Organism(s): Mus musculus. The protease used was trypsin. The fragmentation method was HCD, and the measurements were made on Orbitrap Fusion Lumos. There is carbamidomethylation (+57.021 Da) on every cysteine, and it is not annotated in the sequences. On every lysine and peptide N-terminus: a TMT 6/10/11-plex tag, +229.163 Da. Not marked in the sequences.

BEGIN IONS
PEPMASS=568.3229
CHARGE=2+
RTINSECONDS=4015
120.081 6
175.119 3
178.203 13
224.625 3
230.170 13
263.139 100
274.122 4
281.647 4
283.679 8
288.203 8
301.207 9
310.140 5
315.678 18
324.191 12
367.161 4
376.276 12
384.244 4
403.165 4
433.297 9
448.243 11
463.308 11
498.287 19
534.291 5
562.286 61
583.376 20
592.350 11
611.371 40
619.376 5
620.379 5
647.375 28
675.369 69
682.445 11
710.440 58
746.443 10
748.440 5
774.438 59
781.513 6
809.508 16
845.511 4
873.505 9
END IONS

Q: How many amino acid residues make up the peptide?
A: Number of residues: 8.

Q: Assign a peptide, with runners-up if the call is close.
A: AM(ox)NIVVPF (prob. 0.99)

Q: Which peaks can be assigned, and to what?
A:
263.139,y2
301.207,b1
448.243,b2
562.286,b3
675.369,b4
774.438,b5
873.505,b6
384.244,b2-CH4SO
498.287,b3-CH4SO
611.371,b4-CH4SO
710.440,b5-CH4SO
809.508,b6-CH4SO
534.291,a3
647.375,a4
746.443,a5
845.511,a6
120.081,immonium F
230.170,intact tag

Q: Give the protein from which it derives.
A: Iron-sulfur clusters transporter ABCB7, mitochondrial (Abcb7, Q61102), residues 152 to 159.

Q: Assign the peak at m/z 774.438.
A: The annotation at m/z 774.438 is b5, which stands for the first 5 residues (AMNIV), charge 1+.

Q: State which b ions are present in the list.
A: b1, b2, b3, b4, b5 and b6.